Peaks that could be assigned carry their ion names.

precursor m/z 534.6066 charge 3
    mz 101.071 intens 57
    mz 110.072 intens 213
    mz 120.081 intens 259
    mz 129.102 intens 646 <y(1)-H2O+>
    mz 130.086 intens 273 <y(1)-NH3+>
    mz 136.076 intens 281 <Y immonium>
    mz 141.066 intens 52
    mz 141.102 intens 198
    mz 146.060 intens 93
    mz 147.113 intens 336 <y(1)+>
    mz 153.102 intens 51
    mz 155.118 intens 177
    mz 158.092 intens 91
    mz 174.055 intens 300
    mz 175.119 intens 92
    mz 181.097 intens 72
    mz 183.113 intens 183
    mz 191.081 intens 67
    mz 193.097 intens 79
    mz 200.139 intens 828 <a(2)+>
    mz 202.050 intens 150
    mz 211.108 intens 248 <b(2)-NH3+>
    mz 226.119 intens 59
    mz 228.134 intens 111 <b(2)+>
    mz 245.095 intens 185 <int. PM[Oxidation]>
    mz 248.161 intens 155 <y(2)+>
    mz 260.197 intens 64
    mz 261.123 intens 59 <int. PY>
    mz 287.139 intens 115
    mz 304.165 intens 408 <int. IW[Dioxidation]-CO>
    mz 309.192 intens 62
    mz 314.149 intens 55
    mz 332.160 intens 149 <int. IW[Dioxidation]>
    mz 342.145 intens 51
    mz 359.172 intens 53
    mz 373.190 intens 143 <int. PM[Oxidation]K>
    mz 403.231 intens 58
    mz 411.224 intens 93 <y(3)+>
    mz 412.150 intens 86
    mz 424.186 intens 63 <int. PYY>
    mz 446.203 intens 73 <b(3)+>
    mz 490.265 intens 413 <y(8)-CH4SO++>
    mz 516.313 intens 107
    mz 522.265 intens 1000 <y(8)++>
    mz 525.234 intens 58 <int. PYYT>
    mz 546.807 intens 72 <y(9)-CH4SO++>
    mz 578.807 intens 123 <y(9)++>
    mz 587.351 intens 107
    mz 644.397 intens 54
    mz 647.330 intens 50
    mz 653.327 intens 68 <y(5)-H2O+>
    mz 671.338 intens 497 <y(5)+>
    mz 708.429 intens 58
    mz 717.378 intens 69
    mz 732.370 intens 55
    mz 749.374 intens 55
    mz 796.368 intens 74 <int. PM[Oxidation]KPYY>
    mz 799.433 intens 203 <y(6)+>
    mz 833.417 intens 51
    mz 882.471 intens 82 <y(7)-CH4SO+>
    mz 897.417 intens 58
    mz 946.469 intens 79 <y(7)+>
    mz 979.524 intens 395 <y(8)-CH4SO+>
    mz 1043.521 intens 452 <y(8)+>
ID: NIW[Dioxidation]IPM[Oxidation]KPYYTK, 0.90
Mods: dioxidation on W3 and oxidation on M6; Matched intensity: 69%; Bonds covered: 9 of 11; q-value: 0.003; Source protein: ATP synthase F(0) complex subunit j, mitochondrial (ATP5MJ, P56378); Observed mass: 1600.798 Da; Order taken from the database: N1-I2, P8-Y9

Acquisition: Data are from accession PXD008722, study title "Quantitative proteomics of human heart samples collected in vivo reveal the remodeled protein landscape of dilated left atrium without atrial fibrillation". The origin of the sample is Homo sapiens. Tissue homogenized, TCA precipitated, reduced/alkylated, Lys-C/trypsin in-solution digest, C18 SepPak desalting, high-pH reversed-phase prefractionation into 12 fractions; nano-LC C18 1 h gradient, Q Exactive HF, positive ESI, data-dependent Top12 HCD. Enzymatic digestion was performed using trypsin. The data were collected using HCD fragmentation.